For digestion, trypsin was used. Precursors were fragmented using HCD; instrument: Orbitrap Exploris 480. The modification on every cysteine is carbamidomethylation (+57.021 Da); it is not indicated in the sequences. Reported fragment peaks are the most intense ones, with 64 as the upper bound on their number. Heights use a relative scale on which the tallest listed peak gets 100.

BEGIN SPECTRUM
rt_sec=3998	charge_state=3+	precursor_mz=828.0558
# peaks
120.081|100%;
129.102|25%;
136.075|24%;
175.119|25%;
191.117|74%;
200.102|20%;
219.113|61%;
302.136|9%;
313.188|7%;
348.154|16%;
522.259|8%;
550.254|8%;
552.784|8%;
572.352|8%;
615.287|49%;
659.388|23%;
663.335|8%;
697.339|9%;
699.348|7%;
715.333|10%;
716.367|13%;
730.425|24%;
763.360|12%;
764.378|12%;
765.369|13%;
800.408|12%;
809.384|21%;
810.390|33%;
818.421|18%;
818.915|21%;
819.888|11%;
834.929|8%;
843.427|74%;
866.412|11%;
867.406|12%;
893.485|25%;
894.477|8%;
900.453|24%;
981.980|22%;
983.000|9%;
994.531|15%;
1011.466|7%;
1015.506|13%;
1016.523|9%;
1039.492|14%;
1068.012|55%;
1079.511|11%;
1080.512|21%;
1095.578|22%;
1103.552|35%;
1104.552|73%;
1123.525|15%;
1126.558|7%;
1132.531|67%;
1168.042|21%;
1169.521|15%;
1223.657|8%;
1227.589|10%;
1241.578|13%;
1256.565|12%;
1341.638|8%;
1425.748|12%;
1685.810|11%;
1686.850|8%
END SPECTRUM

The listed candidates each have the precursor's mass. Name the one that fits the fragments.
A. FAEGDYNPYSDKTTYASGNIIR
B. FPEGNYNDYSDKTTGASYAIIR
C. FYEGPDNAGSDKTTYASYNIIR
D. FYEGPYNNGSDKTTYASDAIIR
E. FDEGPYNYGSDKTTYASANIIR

(A)
How many b and y ions does each candidate match? 18 for A, 2 for B, 2 for C, 2 for D and 2 for E.

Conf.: 99%
Fragment ions: [(175.119, "y1"), (572.352, "y5"), (659.388, "y6"), (730.425, "y7"), (893.485, "y8"), (994.531, "y9"), (1095.578, "y10"), (1223.657, "y11"), (1425.748, "y13"), (843.427, "y15(2+)"), (900.453, "y16(2+)"), (981.980, "y17(2+)"), (1039.492, "y18(2+)"), (1068.012, "y19(2+)"), (1132.531, "y20(2+)"), (1168.042, "y21(2+)"), (219.113, "b2"), (348.154, "b3"), (1123.525, "y20-H2O(2+)"), (191.117, "a2"), (1241.578, "prec(2+)"), (120.081, "imm(F)"), (136.075, "imm(Y)")]